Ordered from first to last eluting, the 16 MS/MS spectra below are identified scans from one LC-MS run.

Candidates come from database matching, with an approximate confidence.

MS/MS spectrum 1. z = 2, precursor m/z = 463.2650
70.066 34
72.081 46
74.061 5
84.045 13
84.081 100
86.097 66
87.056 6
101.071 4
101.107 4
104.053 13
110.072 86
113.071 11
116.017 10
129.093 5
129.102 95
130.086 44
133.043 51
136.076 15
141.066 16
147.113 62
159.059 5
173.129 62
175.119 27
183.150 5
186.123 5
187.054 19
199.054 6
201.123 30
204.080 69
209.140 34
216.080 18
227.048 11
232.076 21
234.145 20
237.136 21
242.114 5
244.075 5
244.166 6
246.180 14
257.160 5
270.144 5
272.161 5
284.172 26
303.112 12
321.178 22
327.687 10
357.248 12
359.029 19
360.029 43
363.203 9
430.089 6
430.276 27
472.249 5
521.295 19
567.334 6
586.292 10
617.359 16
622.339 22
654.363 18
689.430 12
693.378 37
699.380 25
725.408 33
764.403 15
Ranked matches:
1) SLASHGVVR (confidence 98%)
Modifications: none
Elemental formula: C39H68N14O12
Organism: Mytilus edulis
Labelled peaks:
175.119,y1
430.276,y4
567.334,y5
284.172,y5++
654.363,y6
327.687,y6++
725.408,y7
363.203,y7++
201.123,b2
272.161,b3
257.160,y2-NH3
173.129,a2
244.166,a3
72.081,Imm-V
86.097,Imm-L/I
110.072,Imm-H

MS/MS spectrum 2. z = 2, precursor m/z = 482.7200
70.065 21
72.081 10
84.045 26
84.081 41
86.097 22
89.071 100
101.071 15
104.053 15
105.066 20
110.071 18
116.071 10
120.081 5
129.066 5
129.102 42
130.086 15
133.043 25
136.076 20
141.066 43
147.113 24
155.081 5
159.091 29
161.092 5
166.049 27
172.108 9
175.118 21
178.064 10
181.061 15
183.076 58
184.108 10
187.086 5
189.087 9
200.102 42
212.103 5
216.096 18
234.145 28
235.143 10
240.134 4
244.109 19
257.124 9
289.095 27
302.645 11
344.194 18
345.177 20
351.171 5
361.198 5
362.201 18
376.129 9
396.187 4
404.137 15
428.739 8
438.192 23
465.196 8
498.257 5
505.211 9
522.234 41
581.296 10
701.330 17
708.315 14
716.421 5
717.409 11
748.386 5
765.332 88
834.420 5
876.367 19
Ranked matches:
1) AQGWC(cam)QSK (confidence 99%)
Modifications: carbamidomethylation on C5
Elemental formula: C40H61N13O13S
Organism: Mytilus edulis
Labelled peaks:
147.113,y1
234.145,y2
362.201,y3
522.234,y4
708.315,y5
765.332,y6
200.102,b2
257.124,b3
129.102,y1-H2O
130.086,y1-NH3
344.194,y3-H2O
345.177,y3-NH3
505.211,y4-NH3
876.367,y7-NH3
438.192,y7-H2O++
183.076,b2-NH3
172.108,a2
376.129,internal C(cam)QS
404.137,internal GWC(cam)
84.045,Imm-Q-NH3
84.081,Imm-K-NH3
101.071,Imm-Q
133.043,Imm-C(cam)
159.091,Imm-W

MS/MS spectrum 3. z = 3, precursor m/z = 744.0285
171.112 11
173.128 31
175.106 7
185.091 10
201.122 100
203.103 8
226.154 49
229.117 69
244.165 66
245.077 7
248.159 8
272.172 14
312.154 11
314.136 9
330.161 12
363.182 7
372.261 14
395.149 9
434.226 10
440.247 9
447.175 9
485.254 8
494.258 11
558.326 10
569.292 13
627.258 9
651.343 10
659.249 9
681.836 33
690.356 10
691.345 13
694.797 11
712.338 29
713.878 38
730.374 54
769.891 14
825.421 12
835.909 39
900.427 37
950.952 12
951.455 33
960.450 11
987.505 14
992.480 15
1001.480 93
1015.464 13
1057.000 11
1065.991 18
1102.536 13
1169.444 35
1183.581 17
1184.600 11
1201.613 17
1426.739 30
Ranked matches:
1) VETTEDEPKVDEKGDADKPK (confidence 99%)
Modifications: none
Elemental formula: C93H152N24O39
Organism: Mytilus edulis
Labelled peaks:
244.165,y2
372.261,y3
558.326,y5
730.374,y7
987.505,y9
494.258,y9++
1102.536,y10
1201.613,y11
1426.739,y13
713.878,y13++
835.909,y15++
900.427,y16++
950.952,y17++
1001.480,y18++
1065.991,y19++
229.117,b2
330.161,b3
226.154,y2-H2O
485.254,y9-H2O++
1183.581,y11-H2O
1184.600,y11-NH3
769.891,y14-NH3++
992.480,y18-H2O++
1057.000,y19-H2O++
312.154,b3-H2O
201.122,a2
175.106,internal TT-CO
185.091,internal TT-H2O
203.103,internal TT
245.077,internal ED
440.247,internal PKVD
569.292,internal PKVDE

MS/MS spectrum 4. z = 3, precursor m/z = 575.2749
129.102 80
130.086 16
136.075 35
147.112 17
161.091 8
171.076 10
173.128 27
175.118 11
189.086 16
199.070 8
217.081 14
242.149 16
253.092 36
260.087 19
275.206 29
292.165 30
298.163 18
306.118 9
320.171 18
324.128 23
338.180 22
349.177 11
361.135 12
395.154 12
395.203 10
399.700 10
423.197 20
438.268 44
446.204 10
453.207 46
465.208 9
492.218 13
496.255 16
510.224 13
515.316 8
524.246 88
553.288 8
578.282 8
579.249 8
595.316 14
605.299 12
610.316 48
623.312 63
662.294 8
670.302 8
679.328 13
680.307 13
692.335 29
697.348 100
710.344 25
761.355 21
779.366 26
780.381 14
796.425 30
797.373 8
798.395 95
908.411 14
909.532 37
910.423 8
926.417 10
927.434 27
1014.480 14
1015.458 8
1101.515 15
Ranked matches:
1) (pyro)-QIWETMKNSLDGYR (confidence 90%)
Modifications: cyclisation to pyroglutamate on the N-terminus
Elemental formula: C76H114N20O24S
Organism: Mytilus edulis
Labelled peaks:
175.118,y1
338.180,y2
395.203,y3
510.224,y4
623.312,y5
710.344,y6
1014.480,b8
1101.515,b9
320.171,y2-H2O
492.218,y4-H2O
605.299,y5-H2O
692.335,y6-H2O
136.075,Imm-Y

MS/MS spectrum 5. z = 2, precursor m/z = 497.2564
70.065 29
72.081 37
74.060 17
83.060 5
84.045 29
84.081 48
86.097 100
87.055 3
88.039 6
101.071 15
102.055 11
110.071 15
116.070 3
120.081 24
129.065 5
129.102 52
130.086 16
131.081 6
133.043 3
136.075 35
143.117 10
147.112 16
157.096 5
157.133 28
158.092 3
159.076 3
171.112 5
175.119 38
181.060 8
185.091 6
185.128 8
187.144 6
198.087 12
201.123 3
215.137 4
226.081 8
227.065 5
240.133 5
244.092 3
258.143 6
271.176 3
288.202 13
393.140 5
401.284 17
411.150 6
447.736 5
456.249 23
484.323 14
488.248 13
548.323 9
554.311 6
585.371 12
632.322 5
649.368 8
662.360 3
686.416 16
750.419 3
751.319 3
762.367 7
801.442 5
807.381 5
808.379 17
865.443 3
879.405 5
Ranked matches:
1) QDTTM(ox)LIR (confidence 99%)
Modifications: oxidation on M5
Elemental formula: C40H72N12O15S
Organism: Mytilus edulis
Labelled peaks:
175.119,y1
288.202,y2
401.284,y3
548.323,y4
649.368,y5
750.419,y6
865.443,y7
244.092,b2
158.092,y1-NH3
271.176,y2-NH3
484.323,y4-CH4SO
585.371,y5-CH4SO
686.416,y6-CH4SO
801.442,y7-CH4SO
226.081,b2-H2O
227.065,b2-NH3
101.071,a1
488.248,p-H2O++
74.060,Imm-T
84.045,Imm-Q-NH3
86.097,Imm-L/I
88.039,Imm-D

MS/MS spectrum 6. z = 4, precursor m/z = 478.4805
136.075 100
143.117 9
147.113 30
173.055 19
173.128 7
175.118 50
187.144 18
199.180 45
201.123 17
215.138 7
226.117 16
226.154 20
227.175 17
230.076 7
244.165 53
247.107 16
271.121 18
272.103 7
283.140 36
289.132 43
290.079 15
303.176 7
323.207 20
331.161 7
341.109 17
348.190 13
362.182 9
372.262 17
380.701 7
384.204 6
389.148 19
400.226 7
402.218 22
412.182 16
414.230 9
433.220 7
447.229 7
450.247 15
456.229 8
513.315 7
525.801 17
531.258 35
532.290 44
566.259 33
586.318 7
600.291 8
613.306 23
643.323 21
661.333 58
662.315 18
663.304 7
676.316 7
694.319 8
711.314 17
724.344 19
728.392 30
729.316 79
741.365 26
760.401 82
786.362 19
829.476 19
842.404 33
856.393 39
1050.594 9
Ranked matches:
1) C(cam)KLEYEGDGVVEC(cam)KPK (confidence 99%)
Modifications: carbamidomethylation on C1 and carbamidomethylation on C13
Elemental formula: C81H131N21O28S2
Labelled peaks:
147.113,y1
244.165,y2
372.262,y3
532.290,y4
661.333,y5
760.401,y6
380.701,y6++
289.132,b2
402.218,b3
531.258,b4
694.319,b5
412.182,b6++
226.154,y2-H2O
643.323,y5-H2O
600.291,y11-H2O++
271.121,b2-H2O
272.103,b2-NH3
384.204,b3-H2O
676.316,b5-H2O
173.055,internal GD
230.076,internal GDG
290.079,internal EC(cam)
389.148,internal VEC(cam)
136.075,Imm-Y

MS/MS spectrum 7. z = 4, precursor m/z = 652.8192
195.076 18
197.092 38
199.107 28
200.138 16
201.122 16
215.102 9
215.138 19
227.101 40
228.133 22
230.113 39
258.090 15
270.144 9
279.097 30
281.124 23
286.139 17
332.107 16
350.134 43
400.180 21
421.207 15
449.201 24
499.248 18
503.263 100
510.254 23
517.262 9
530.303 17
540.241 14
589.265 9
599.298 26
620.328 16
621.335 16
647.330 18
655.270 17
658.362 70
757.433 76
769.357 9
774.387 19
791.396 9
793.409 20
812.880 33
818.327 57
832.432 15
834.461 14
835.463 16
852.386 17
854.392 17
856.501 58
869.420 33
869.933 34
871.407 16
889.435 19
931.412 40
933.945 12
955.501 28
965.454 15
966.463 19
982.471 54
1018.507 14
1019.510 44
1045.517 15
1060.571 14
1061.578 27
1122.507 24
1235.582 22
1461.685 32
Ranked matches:
1) TQTSVQPELSEDYLKDRDPC(cam)VK (confidence 99%)
Modifications: carbamidomethylation on C20
Elemental formula: C110H178N30O41S
Organism: Mytilus edulis
Labelled peaks:
503.263,y4
774.387,y6
647.330,y10++
769.357,y12++
812.880,y13++
869.420,y14++
933.945,y15++
982.471,y16++
230.113,b2
517.262,b5
871.407,b8
400.180,b4-H2O
499.248,b5-H2O
854.392,b8-NH3
332.107,internal SED
Probable co-eluting peptide: YDAVVVGAGGAGLR (2+), giving b2 279.097, b3 350.134, b4 449.201, y6 530.303, y8 658.362, y9 757.433, y10 856.501, b10 889.435

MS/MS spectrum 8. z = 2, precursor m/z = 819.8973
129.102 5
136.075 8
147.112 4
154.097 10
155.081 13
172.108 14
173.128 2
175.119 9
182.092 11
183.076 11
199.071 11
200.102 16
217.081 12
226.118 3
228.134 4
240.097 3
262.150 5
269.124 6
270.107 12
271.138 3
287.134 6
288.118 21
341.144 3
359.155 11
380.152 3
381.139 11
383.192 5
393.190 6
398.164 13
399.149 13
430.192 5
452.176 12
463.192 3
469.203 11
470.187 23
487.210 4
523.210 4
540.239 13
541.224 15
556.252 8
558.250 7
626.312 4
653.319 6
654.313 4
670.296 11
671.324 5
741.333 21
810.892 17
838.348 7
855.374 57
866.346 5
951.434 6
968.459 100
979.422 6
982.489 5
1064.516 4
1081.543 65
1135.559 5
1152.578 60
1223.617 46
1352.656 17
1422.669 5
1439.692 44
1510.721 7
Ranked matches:
1) QASEAAILNANYMSR (confidence 99%)
Modifications: none
Elemental formula: C68H111N21O24S
Organism: Mytilus edulis
Labelled peaks:
175.119,y1
262.150,y2
393.190,y3
556.252,y4
670.296,y5
741.333,y6
855.374,y7
968.459,y8
1081.543,y9
1152.578,y10
1223.617,y11
1352.656,y12
1439.692,y13
1510.721,y14
200.102,b2
287.134,b3
487.210,b5
558.250,b6
838.348,y7-NH3
951.434,y8-NH3
1064.516,y9-NH3
1135.559,y10-NH3
1422.669,y13-NH3
182.092,b2-H2O
183.076,b2-NH3
269.124,b3-H2O
270.107,b3-NH3
398.164,b4-H2O
399.149,b4-NH3
469.203,b5-H2O
470.187,b5-NH3
540.239,b6-H2O
541.224,b6-NH3
653.319,b7-H2O
654.313,b7-NH3
172.108,a2
810.892,p-H2O++
199.071,internal SE-H2O
217.081,internal SE
228.134,internal LN
288.118,internal ASE
359.155,internal ASEA
463.192,internal NANY
136.075,Imm-Y

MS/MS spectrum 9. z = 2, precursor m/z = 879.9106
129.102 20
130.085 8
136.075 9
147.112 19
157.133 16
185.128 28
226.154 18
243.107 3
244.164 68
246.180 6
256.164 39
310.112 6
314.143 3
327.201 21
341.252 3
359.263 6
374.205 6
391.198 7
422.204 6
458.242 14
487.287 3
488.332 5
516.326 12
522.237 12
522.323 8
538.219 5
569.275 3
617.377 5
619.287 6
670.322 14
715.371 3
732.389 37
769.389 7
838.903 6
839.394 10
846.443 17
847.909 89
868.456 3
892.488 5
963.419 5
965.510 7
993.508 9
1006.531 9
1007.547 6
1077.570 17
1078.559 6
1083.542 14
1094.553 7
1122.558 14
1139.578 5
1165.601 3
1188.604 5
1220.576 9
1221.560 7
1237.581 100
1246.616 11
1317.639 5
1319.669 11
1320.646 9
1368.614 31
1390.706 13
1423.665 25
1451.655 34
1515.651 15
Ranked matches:
1) RVFITDNFEDMM(ox)PK (confidence 99%)
Modifications: oxidation on M12
Elemental formula: C77H119N19O24S2
Organism: Mytilus edulis
Labelled peaks:
147.112,y1
244.164,y2
391.198,y3
522.237,y4
516.326,b4
617.377,b5
732.389,b6
846.443,b7
993.508,b8
1122.558,b9
1237.581,b10
619.287,b10++
1368.614,b11
1515.651,b12
129.102,y1-H2O
130.085,y1-NH3
226.154,y2-H2O
327.201,y3-CH4SO
458.242,y4-CH4SO
963.419,y8-CH4SO
715.371,b6-NH3
1451.655,b12-CH4SO
488.332,a4
965.510,a8
1094.553,a9
847.909,p-CH4SO++

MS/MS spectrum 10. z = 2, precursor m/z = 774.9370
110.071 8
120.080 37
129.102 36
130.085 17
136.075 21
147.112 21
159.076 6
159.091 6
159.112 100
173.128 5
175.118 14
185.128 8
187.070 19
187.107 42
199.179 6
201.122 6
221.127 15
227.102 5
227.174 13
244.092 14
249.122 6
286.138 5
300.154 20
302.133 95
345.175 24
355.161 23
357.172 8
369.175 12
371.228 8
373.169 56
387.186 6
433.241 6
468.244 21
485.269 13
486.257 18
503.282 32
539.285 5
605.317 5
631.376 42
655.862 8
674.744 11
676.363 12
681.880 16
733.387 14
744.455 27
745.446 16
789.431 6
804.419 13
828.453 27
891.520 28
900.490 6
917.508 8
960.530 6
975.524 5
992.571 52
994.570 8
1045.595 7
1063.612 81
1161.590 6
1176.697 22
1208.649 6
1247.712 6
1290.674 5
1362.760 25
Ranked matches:
1) SVDALATFIKDQIK (confidence 99%)
Modifications: none
Elemental formula: C70H117N17O22
Organism: Mytilus edulis
Labelled peaks:
147.112,y1
503.282,y4
631.376,y5
744.455,y6
891.520,y7
992.571,y8
1063.612,y9
1176.697,y10
1247.712,y11
1362.760,y12
681.880,y12++
187.107,b2
302.133,b3
373.169,b4
486.257,b5
129.102,y1-H2O
130.085,y1-NH3
371.228,y3-NH3
485.269,y4-H2O
1045.595,y9-H2O
355.161,b4-H2O
468.244,b5-H2O
539.285,b6-H2O
900.490,b9-H2O
159.112,a2
345.175,a4
159.076,internal DA-CO
185.128,internal AL
187.070,internal DA
221.127,internal TF-CO
244.092,internal DQ
249.122,internal TF
286.138,internal VDA
300.154,internal DAL
433.241,internal LATF
120.080,Imm-F

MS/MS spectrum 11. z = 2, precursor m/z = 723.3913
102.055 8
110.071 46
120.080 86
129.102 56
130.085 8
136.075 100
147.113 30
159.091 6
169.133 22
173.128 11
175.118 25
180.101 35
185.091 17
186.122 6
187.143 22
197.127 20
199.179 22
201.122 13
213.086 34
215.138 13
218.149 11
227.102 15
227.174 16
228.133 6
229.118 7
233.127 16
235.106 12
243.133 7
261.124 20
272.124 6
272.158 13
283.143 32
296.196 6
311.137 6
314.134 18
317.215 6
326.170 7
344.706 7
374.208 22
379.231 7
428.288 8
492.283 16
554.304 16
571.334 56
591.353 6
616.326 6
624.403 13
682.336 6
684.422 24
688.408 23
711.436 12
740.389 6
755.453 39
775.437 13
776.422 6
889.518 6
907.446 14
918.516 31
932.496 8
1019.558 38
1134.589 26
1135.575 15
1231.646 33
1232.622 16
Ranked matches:
1) ITPDTYALPWLR (confidence 99%)
Modifications: none
Elemental formula: C69H104N16O18
Organism: Mytilus edulis
Labelled peaks:
175.118,y1
571.334,y4
684.422,y5
755.453,y6
918.516,y7
1019.558,y8
1134.589,y9
1231.646,y10
616.326,y10++
215.138,b2
554.304,y4-NH3
197.127,b2-H2O
187.143,a2
314.134,internal TPD
136.075,Imm-Y
159.091,Imm-W

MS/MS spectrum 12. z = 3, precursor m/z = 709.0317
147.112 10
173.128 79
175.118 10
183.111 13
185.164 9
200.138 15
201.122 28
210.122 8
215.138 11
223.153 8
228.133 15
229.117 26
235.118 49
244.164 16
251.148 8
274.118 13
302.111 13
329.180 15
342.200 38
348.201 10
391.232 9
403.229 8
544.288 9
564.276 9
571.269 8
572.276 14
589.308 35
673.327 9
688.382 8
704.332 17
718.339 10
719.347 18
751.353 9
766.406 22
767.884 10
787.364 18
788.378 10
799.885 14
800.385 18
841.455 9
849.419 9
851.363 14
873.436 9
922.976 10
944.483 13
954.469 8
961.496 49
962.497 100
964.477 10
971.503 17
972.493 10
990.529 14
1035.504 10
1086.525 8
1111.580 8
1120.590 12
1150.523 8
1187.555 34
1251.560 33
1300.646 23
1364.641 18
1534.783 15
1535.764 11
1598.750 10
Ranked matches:
1) TVQVVPHITDAIM(ox)DWVER (confidence 99%)
Modifications: oxidation on M13
Elemental formula: C94H149N25O29S
Labelled peaks:
175.118,y1
403.229,y3
589.308,y4
704.332,y5
851.363,y6
1035.504,y8
1150.523,y9
1251.560,y10
1364.641,y11
751.353,y12++
1598.750,y13
799.885,y13++
849.419,y14++
201.122,b2
329.180,b3
572.276,y4-NH3
787.364,y6-CH4SO
1187.555,y10-CH4SO
1300.646,y11-CH4SO
767.884,y13-CH4SO++
954.469,y16-NH3++
183.111,b2-H2O
173.128,a2
348.201,internal PHI
564.276,internal PHITD
800.385,y13++ isotope

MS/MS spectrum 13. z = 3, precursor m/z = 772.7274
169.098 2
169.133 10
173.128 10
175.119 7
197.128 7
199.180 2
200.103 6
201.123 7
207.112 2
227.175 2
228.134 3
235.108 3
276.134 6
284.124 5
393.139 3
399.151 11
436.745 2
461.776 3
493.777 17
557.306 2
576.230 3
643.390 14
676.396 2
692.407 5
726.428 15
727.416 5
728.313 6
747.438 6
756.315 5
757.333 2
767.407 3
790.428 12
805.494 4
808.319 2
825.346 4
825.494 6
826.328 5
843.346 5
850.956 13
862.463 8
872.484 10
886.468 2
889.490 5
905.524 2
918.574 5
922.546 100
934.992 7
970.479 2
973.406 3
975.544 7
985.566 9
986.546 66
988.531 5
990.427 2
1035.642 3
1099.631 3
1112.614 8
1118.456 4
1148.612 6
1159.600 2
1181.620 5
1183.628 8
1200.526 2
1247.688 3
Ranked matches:
1) SLYDNYSFQVIPVM(ox)GQVLAR (confidence 99%)
Modifications: oxidation on M14
Elemental formula: C105H162N26O31S
Labelled peaks:
175.119,y1
643.390,y6
790.428,y7
889.490,y8
986.546,y9
493.777,y9++
1099.631,y10
862.463,y15++
201.123,b2
756.315,b6
843.346,b7
990.427,b8
726.428,y7-CH4SO
825.494,y8-CH4SO
922.546,y9-CH4SO
461.776,y9-CH4SO++
576.230,b5-NH3
825.346,b7-H2O
826.328,b7-NH3
973.406,b8-NH3
1200.526,b10-NH3
173.128,a2
393.139,internal YDN

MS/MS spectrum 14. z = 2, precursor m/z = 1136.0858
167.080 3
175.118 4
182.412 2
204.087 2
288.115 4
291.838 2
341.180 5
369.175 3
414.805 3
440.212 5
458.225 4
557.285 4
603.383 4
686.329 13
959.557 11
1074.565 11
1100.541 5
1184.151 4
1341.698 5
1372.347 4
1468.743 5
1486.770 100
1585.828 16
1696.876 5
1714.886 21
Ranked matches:
1) ETGVAVEVPSLDDNIETITLR (confidence 90%)
Modifications: none
Elemental formula: C97H163N25O37
Organism: Mytilus edulis
Labelled peaks:
175.118,y1
603.383,y5
959.557,y8
1074.565,y9
1486.770,y13
1585.828,y14
1714.886,y15
288.115,b3
458.225,b5
557.285,b6
686.329,b7
1468.743,y13-H2O
1696.876,y15-H2O
369.175,b4-H2O
440.212,b5-H2O

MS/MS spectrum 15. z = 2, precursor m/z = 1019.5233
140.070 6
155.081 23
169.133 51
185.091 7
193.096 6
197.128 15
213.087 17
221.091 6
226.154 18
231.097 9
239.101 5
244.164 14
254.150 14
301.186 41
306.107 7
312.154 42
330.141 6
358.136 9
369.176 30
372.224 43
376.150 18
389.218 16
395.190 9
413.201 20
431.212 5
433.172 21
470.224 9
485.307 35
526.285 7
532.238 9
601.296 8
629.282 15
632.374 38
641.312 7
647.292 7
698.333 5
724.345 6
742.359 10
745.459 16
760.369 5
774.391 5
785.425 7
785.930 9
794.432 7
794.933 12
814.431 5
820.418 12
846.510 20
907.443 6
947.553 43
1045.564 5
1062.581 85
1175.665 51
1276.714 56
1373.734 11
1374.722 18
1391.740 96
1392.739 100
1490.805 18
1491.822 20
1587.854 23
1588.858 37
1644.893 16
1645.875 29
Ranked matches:
1) ETYGPVDTLDTTLFLAGPK (confidence 99%)
Modifications: none
Elemental formula: C93H144N20O31
Organism: Mytilus edulis
Labelled peaks:
244.164,y2
301.186,y3
372.224,y4
485.307,y5
632.374,y6
745.459,y7
846.510,y8
947.553,y9
1062.581,y10
1175.665,y11
1276.714,y12
1391.740,y13
1490.805,y14
1587.854,y15
794.432,y15++
1644.893,y16
231.097,b2
226.154,y2-H2O
1373.734,y13-H2O
1374.722,y13-NH3
785.425,y15-H2O++
814.431,y16-NH3++
213.087,b2-H2O
376.150,b3-H2O
433.172,b4-H2O
155.081,internal GP
169.133,internal PV-CO
193.096,internal YG-CO
197.128,internal PV
221.091,internal YG
254.150,internal GPV
312.154,internal PVD
369.176,internal GPVD
389.218,internal FLAG
413.201,internal PVDT
431.212,internal TLDT
526.285,internal PVDTL
641.312,internal PVDTLD
785.930,y15-H2O++ isotope
794.933,y15++ isotope
1392.739,y13 isotope
1588.858,y15 isotope

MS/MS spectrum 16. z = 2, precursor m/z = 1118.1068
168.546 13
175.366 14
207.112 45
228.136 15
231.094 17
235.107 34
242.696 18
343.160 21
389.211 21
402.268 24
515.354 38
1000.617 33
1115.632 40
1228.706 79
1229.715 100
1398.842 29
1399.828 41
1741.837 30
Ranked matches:
1) SFVQDLM(ox)GIIDVSADILALAK (confidence 90%)
Modifications: oxidation on M7
Elemental formula: C100H167N23O32S
Organism: Mytilus edulis
Labelled peaks:
402.268,y4
515.354,y5
1000.617,y10
1115.632,y11
1228.706,y12
1398.842,y14
235.107,b2
207.112,a2
228.136,internal VQ
343.160,internal VQD
1229.715,y12 isotope

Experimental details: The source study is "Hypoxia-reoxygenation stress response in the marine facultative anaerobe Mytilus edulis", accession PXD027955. This sample is of Mytilus edulis origin. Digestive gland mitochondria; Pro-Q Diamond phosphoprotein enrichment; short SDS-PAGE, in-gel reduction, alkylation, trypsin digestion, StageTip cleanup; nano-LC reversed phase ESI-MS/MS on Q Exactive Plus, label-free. Recorded for this sample: material: digestive gland mitochondria; extract: phosphoprotein enrichment; treatment: hypoxia-reoxygenation (10 min anoxia, 15 min reoxygenation). The proteins underwent trypsin digestion.